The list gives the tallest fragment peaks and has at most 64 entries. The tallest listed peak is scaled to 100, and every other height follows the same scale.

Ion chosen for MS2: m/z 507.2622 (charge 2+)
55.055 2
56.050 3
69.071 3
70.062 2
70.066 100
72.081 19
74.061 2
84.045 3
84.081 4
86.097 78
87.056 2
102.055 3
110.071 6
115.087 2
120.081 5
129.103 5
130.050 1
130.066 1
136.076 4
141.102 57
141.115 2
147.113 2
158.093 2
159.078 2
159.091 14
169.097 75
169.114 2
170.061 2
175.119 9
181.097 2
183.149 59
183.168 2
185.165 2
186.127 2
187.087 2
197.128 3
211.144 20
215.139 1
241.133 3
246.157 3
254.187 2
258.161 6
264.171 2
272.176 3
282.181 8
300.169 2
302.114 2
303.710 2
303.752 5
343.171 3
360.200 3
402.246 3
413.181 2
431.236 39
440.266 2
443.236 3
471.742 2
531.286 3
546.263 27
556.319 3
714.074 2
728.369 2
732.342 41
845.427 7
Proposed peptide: APIWDANAR
Estimated confidence: 99%
PTMs: none; Molecular formula: C45H68N14O13; Monoisotopic mass: 1012.5090 Da; Intensity explained: 82%; Bond coverage: 8 of 8; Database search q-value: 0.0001; Precursor neutral mass: 1012.510 Da; Residues whose order the peaks leave open: none
Interpreted peaks:
55.055 2 <none>
56.050 3 <none>
69.071 3 <none>
70.062 2 <none>
70.066 100 <imm P>
72.081 19 <none>
74.061 2 <none>
84.045 3 <none>
84.081 4 <none>
86.097 78 <imm L/I>
87.056 2 <imm N>
102.055 3 <none>
110.071 6 <none>
115.087 2 <none>
120.081 5 <none>
129.103 5 <none>
130.050 1 <none>
130.066 1 <none>
136.076 4 <none>
141.102 57 <a2>
141.115 2 <none>
147.113 2 <none>
158.093 2 <y1-NH3>
159.078 2 <none>
159.091 14 <imm W>
169.097 75 <b2>
169.114 2 <none>
170.061 2 <none>
175.119 9 <y1>
181.097 2 <none>
183.149 59 <internal-PI-CO>
183.168 2 <none>
185.165 2 <none>
186.127 2 <none>
187.087 2 <none>
197.128 3 <none>
211.144 20 <internal-PI>
215.139 1 <none>
241.133 3 <none>
246.157 3 <y2>
254.187 2 <a3>
258.161 6 <none>
264.171 2 <b3-H2O>
272.176 3 <internal-IW-CO>
282.181 8 <b3>
300.169 2 <internal-IW>
302.114 2 <internal-WD>
303.710 2 <none>
303.752 5 <none>
343.171 3 <y3-NH3>
360.200 3 <y3>
402.246 3 <none>
413.181 2 <none>
431.236 39 <y4>
440.266 2 <none>
443.236 3 <none>
471.742 2 <y8^2>
531.286 3 <none>
546.263 27 <y5>
556.319 3 <none>
714.074 2 <none>
728.369 2 <none>
732.342 41 <y6>
845.427 7 <y7>

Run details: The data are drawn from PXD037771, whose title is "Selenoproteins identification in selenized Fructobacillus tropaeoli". The sample was obtained from Fructobacillus tropaeoli. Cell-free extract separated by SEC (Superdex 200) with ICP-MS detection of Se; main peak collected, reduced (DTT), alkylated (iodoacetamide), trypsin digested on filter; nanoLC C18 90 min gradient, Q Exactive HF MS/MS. Digestion of the proteins employed trypsin. The spectra come from Q Exactive HF, and fragmentation was by HCD.